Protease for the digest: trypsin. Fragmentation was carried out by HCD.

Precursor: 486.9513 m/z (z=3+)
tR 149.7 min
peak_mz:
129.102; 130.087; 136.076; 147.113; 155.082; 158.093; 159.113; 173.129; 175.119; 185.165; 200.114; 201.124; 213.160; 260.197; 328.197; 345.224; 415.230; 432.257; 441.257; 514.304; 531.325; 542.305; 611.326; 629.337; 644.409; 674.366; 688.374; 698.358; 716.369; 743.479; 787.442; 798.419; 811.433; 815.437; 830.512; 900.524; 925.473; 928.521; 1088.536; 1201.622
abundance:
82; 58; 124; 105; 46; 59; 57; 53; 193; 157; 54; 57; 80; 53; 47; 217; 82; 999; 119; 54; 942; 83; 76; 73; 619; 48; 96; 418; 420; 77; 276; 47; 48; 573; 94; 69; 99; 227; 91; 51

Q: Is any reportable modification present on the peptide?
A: Reportable modification: yes; carbamylation on the N-terminus.

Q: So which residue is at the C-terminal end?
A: R = arginine.

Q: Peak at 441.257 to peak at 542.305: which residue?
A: Spacing 101.048 -> threonine (T), residue mass 101.048.

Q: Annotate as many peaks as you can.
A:
  158.093 y1-NH3
  175.119 y1
  185.165 internal VL-CO
  200.114 b1
  213.160 internal VL
  328.197 y3-NH3
  345.224 y3
  415.230 y4-NH3
  432.257 y4
  441.257 b3
  514.304 b9++
  531.325 y5
  542.305 b4
  611.326 b5-H2O
  629.337 b5
  644.409 y6
  688.374 a6
  698.358 b6-H2O
  716.369 b6
  743.479 y7
  787.442 a7
  815.437 b7
  830.512 y8
  900.524 y9-NH3
  928.521 b8

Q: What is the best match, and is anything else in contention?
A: (carb)-RLQTSSVLVSGLR (confidence 99%)

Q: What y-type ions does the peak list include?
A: y1, y3, y4, y5, y6, y7 and y8.